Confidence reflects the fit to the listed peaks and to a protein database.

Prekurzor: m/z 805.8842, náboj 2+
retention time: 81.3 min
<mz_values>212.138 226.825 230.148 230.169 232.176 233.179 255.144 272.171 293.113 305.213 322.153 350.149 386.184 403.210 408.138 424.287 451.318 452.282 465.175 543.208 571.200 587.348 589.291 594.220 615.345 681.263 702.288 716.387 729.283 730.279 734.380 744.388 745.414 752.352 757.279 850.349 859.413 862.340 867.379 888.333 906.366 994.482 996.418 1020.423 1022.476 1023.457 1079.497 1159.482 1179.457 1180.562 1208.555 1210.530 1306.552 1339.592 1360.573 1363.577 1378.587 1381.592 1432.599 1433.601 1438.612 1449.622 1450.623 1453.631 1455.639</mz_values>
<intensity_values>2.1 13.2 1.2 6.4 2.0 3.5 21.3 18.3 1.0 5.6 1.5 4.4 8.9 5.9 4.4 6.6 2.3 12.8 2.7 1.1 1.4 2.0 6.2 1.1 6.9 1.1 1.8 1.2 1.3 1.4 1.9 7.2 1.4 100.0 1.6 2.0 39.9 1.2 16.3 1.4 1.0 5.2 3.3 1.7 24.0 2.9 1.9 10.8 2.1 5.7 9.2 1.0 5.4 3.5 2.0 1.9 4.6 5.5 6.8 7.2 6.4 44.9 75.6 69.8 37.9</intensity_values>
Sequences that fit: {"[+304.2071]-FYEDYWMPR": "near certain, 99%"}
Mods: a TMTpro tag on the N-terminus
Molecular formula: C71[13C]7H104N14[15N]2O19S
Monoisotopic mass: 1609.7560 Da
Precursor error: -1.3 ppm
Cleavages seen: 7 of 8
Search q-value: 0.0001
Protein: LPS biosynthesis protein WbpG (wbpG, Q6MME4)
Taxon: Bdellovibrio bacteriovorus
Order not fixed by the main ion series: P8-R9
Assigned peaks: y2-NH3 (255.144) | y2 (272.171) | YE internal (293.113) | intact tag (305.213) | YW-CO internal (322.153) | YW internal (350.149) | y3-NH3 (386.184) | y3 (403.210) | YED internal (408.138) | a1 (424.287) | b1 (452.282) | DYW internal (465.175) | YEDY internal (571.200) | a2 (587.348) | y4 (589.291) | EDYW internal (594.220) | b2 (615.345) | a3 (716.387) | b3 (744.388) | y5 (752.352) | y6-NH3 (850.349) | b4 (859.413) | y6 (867.379) | a5 (994.482) | y7 (996.418) | b5 (1022.476) | y8 (1159.482) | a6 (1180.562) | b6 (1208.555) | b7 (1339.592)

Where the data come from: The analysed material came from Bdellovibrio bacteriovorus HD100. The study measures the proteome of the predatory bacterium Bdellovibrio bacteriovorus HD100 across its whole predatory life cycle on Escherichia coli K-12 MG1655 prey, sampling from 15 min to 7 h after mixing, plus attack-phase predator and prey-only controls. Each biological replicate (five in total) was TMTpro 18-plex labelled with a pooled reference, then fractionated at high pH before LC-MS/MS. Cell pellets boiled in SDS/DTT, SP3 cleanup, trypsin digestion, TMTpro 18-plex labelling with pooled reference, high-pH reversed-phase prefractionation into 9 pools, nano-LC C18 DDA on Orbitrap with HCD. Conditions of this sample: strain: HD100 and K-12 MG1655; material: cell pellet; genotype: wild type; medium: Ca/HEPES buffer. Proteins were subjected to digestion with trypsin. Instrument used: Orbitrap Fusion Lumos.